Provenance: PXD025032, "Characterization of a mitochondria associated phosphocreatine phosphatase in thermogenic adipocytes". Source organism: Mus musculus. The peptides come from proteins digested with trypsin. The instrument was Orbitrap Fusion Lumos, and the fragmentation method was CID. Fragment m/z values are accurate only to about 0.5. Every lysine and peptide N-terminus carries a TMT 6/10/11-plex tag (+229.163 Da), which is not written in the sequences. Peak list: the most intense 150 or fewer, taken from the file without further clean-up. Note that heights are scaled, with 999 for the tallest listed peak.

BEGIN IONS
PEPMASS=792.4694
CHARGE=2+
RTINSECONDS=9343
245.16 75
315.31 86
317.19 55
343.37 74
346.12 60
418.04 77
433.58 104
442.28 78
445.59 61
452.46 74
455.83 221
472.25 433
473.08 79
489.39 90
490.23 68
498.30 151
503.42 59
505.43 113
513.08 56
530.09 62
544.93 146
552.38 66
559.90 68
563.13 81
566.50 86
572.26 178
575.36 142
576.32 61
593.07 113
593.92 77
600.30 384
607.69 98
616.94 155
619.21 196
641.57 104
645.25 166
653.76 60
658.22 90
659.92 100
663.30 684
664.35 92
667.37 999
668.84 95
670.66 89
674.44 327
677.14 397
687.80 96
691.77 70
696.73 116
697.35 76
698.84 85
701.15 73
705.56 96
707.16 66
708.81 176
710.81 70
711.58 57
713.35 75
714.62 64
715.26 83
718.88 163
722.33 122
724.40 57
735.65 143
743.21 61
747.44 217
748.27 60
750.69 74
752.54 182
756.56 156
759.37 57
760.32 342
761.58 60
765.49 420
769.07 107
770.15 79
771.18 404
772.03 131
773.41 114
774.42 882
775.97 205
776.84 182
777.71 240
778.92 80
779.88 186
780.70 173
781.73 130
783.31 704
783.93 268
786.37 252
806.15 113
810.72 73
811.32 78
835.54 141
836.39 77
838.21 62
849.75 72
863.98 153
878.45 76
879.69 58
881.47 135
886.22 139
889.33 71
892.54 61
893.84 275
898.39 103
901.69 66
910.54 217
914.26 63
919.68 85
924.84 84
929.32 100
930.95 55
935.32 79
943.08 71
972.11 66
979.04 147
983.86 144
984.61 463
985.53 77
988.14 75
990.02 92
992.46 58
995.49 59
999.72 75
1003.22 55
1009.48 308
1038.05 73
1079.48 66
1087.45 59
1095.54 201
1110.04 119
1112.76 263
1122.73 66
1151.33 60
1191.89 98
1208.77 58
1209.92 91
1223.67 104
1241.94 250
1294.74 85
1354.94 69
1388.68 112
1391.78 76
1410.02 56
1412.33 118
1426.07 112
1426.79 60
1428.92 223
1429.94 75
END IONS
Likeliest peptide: LEQPNVVISLSR
Confidence: secure, 99%
Molecular formula: C67[13C]4H123N18[15N]O21
Calculated mass: 1582.9245 Da
Error: -0.2 ppm
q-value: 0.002
Neutral mass: 1582.924 Da
Fragment annotation:
y2-17: 245.16
a1: 315.31
b1: 343.37
b2: 472.25
b2 M+1: 473.08
a3: 572.26
y5: 575.36
y5 M+1: 576.32
b3: 600.30
y6: 674.44
b4: 697.35
y7: 773.41
p-18^2: 783.31
b5: 811.32
b6-18: 892.54
b6: 910.54
y9: 984.61
y9 M+1: 985.53
b7: 1009.48
y10: 1112.76
b8: 1122.73
y11-18: 1223.67
b11-18: 1391.78
b11: 1410.02